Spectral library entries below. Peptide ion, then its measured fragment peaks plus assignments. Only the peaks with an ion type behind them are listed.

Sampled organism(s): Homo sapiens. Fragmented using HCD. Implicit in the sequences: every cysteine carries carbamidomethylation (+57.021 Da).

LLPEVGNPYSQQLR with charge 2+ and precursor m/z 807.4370
mz 1387.694 abund 271 "y12" | mz 1290.644 abund 133 "y11" | mz 1161.608 abund 362 "y10" | mz 1062.535 abund 592 "y9" | mz 1005.511 abund 218 "y8" | mz 891.469 abund 1000 "y7" | mz 874.452 abund 41 "y7-17" | mz 794.419 abund 61 "y6"
mz 694.350 abund 428 "y12^2" | mz 631.353 abund 101 "y5" | mz 497.236 abund 136 "int PEVGN" | mz 446.241 abund 60 "y7^2" | mz 383.194 abund 66 "int PEVG" | mz 326.174 abund 256 "int PEV" | mz 227.177 abund 63 "b2" | mz 199.181 abund 242 "a2"
mz 175.119 abund 226 "y1" | mz 136.076 abund 224 "Y immonium"
Certainty: almost certain, 99%